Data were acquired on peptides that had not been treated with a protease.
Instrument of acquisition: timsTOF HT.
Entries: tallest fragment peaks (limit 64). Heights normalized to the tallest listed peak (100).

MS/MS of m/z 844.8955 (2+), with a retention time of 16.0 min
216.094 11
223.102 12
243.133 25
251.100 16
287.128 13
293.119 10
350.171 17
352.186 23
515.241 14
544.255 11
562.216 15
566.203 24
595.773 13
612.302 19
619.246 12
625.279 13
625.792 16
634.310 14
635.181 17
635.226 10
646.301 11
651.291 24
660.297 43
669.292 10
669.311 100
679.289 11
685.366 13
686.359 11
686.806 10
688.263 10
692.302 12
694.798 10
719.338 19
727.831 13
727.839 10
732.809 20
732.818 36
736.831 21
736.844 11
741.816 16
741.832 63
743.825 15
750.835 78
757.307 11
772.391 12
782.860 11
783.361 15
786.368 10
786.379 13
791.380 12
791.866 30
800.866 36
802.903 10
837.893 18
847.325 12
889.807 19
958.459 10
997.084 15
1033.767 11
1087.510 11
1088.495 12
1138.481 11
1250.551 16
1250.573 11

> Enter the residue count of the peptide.
Peptide length = 15 residues.

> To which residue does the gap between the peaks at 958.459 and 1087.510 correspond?
The step is 129.051; glutamate (E) has residue mass 129.043 and matches it.

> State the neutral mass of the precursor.
The calculation (m/z − 1.00728) × 2 returns 1687.776 Da.

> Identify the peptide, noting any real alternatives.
{"IERSQASADEYSYVA": "99%"}

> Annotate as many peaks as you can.
b2 243.133, SYV internal 350.171, y3 352.186, b10^2 544.255, b11^2 625.792, b12-H2O^2 660.297, b12^2 669.311, b6 685.366, b13-H2O^2 741.832, b13^2 750.835, b7 772.391, b14-NH3^2 791.866, b9 958.459, b10 1087.510, b11 1250.573

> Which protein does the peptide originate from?
Cullin-2 (Cul2, Q9D4H8), residues 731 to 745.

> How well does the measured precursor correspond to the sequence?
The theoretical value, m/z 844.8917, yields a relative error of +4.4 ppm.

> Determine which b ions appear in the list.
b2, b6, b7, b9, b10, b11, b12 and b13.

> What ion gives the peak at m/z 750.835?
m/z 750.835 = b13^2; the first 13 residues (IERSQASADEYSY), charge 2+.